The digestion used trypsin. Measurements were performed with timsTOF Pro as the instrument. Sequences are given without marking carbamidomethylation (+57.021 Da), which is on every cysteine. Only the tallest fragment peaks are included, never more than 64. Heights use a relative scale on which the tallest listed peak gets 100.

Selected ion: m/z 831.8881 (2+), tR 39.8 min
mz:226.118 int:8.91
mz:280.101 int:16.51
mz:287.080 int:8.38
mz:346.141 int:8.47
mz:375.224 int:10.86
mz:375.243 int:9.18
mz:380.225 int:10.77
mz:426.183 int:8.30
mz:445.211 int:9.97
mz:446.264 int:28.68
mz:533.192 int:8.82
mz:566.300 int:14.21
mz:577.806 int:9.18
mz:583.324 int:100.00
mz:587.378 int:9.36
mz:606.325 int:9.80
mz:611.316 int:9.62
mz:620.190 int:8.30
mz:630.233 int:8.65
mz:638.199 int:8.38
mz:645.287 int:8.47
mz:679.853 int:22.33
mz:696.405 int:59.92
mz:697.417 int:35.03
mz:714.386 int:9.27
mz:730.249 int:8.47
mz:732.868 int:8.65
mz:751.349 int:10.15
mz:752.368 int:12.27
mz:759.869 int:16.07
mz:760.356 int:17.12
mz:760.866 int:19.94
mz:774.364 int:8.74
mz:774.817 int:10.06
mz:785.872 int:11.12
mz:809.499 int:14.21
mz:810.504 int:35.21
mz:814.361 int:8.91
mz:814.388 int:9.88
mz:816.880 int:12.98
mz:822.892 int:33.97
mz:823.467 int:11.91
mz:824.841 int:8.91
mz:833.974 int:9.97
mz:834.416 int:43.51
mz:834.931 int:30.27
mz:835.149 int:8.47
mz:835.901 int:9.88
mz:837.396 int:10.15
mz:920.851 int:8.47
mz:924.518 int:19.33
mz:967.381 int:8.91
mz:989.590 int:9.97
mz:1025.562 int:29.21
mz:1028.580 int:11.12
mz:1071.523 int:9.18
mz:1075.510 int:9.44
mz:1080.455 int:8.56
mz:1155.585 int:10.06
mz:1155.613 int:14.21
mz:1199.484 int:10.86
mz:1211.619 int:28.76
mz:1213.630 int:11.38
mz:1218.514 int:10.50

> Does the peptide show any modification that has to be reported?
No modification to report.

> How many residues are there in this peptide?
15 residues.

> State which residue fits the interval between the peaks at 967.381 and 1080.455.
Subtraction gives 113.074, which matches the residue mass of leucine or isoleucine (L/I) (113.084).

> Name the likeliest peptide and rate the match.
GSCFGETDILHASLR
Assignment confidence: 0.99

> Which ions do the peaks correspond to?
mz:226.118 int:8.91 n/a
mz:280.101 int:16.51 n/a
mz:287.080 int:8.38 b3-H2O
mz:346.141 int:8.47 n/a
mz:375.224 int:10.86 y3
mz:375.243 int:9.18 n/a
mz:380.225 int:10.77 n/a
mz:426.183 int:8.30 n/a
mz:445.211 int:9.97 n/a
mz:446.264 int:28.68 y4
mz:533.192 int:8.82 n/a
mz:566.300 int:14.21 y5-NH3
mz:577.806 int:9.18 y10²⁺
mz:583.324 int:100.00 y5
mz:587.378 int:9.36 n/a
mz:606.325 int:9.80 y11²⁺
mz:611.316 int:9.62 n/a
mz:620.190 int:8.30 n/a
mz:630.233 int:8.65 n/a
mz:638.199 int:8.38 n/a
mz:645.287 int:8.47 n/a
mz:679.853 int:22.33 y12²⁺
mz:696.405 int:59.92 y6
mz:697.417 int:35.03 n/a
mz:714.386 int:9.27 n/a
mz:730.249 int:8.47 n/a
mz:732.868 int:8.65 n/a
mz:751.349 int:10.15 y13-NH3²⁺
mz:752.368 int:12.27 n/a
mz:759.869 int:16.07 y13²⁺
mz:760.356 int:17.12 n/a
mz:760.866 int:19.94 n/a
mz:774.364 int:8.74 n/a
mz:774.817 int:10.06 n/a
mz:785.872 int:11.12 n/a
mz:809.499 int:14.21 y7
mz:810.504 int:35.21 n/a
mz:814.361 int:8.91 n/a
mz:814.388 int:9.88 n/a
mz:816.880 int:12.98 n/a
mz:822.892 int:33.97 parent-H2O²⁺
mz:823.467 int:11.91 n/a
mz:824.841 int:8.91 n/a
mz:833.974 int:9.97 n/a
mz:834.416 int:43.51 n/a
mz:834.931 int:30.27 n/a
mz:835.149 int:8.47 n/a
mz:835.901 int:9.88 n/a
mz:837.396 int:10.15 n/a
mz:920.851 int:8.47 n/a
mz:924.518 int:19.33 y8
mz:967.381 int:8.91 b9
mz:989.590 int:9.97 n/a
mz:1025.562 int:29.21 y9
mz:1028.580 int:11.12 n/a
mz:1071.523 int:9.18 n/a
mz:1075.510 int:9.44 n/a
mz:1080.455 int:8.56 b10
mz:1155.585 int:10.06 n/a
mz:1155.613 int:14.21 n/a
mz:1199.484 int:10.86 b11-H2O
mz:1211.619 int:28.76 y11
mz:1213.630 int:11.38 n/a
mz:1218.514 int:10.50 n/a

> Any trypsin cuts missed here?
No site was missed.